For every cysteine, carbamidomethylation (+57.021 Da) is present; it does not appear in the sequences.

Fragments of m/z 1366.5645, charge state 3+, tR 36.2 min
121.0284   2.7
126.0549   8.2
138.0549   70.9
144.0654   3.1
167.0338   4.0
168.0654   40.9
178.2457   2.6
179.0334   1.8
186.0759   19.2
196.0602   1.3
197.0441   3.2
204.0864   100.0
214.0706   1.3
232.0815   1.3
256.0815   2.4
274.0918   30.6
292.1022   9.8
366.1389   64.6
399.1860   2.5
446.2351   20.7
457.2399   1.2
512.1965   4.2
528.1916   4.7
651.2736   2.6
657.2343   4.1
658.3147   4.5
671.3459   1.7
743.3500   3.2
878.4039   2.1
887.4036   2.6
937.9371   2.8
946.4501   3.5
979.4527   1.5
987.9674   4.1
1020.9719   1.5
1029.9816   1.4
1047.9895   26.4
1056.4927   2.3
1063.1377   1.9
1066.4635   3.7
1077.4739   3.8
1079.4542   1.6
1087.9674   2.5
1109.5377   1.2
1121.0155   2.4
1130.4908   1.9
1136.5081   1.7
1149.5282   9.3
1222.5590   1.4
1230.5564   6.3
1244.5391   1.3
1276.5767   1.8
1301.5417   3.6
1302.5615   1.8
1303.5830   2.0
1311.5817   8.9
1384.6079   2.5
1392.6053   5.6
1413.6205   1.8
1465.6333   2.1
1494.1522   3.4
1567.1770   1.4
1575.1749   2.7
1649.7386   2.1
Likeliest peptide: TVYVHANQTGYPDPSSR with an N-glycan of about 2206 Da, composition not settled (confidence 0.90)
Ions assigned:
| m/z | ion |
|---|---|
| 446.24 | y4 |
| 658.31 | y6 |
| 878.40 | y8 |
| 979.45 | y9 |
| 671.35 | b6 |
| 887.40 | y16-NH3++ |
| 138.05 | HexNAc fragment oxonium |
| 144.07 | HexNAc fragment oxonium |
| 168.07 | HexNAc-2H2O oxonium |
| 186.08 | HexNAc-H2O oxonium |
| 204.09 | HexNAc oxonium |
| 274.09 | NeuAc-H2O oxonium |
| 292.10 | NeuAc oxonium |
| 366.14 | HexHexNAc oxonium |
| 512.20 | HexHexNAcFuc oxonium |
| 528.19 | Hex2HexNAc oxonium |
| 657.23 | HexHexNAcNeuAc oxonium |
| 946.45 | Y0++ |
| 1047.99 | Y1++ |
| 1121.02 | Y1+Fuc++ |
| 1149.53 | Y2++ |
| 1222.56 | Y2+Fuc++ |
| 1230.56 | Y3++ |
| 1311.58 | Y4++ |
| 1392.61 | Y5++ |

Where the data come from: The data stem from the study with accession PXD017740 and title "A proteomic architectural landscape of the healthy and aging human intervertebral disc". Species sampled: Homo sapiens. Peptides were produced with trypsin as the protease. Instrument used: Orbitrap Fusion Lumos. Fragmentation used: HCD.